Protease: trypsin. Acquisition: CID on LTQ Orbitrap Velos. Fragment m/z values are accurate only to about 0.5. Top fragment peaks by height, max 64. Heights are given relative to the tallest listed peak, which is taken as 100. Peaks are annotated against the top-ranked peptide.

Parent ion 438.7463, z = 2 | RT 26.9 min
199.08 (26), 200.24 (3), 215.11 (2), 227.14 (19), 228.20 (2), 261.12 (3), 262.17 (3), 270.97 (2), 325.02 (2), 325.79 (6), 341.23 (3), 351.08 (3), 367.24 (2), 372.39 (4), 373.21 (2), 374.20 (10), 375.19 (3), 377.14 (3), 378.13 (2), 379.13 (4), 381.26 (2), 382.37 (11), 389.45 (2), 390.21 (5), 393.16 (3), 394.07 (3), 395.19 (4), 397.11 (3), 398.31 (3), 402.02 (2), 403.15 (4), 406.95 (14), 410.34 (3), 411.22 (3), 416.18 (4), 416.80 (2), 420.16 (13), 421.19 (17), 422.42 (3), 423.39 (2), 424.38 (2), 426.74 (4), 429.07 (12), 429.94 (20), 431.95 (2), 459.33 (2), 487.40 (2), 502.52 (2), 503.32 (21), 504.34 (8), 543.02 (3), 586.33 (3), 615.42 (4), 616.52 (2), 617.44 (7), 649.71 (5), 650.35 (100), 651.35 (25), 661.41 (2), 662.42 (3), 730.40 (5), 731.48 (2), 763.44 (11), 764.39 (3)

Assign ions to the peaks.
262.17 → y2 +DK
390.21 → y3 +Q
503.32 → y4 +I
650.35 → y5 +M(+15.99)
763.44 → y6 +L
382.37 → y6^2
227.14 → b2 +LL
374.20 → b3 +M(+15.99)
487.40 → b4 +I
615.42 → b5 +Q
730.40 → b6 +D
199.08 → a2
429.94 → prec-H2O^2
375.19 → b3+i
504.34 → y4+i
616.52 → b5+i
651.35 → y5+i
731.48 → b6+i
764.39 → y6+i

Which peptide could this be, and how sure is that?
LLM(+15.99)IQDK
ID confidence: secure

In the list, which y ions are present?
y2, y3, y4, y5 and y6.

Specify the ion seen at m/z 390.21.
The peak at m/z 390.21 is y3: the last 3 residues (QDK), charge 1+.

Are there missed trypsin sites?
Count: 0.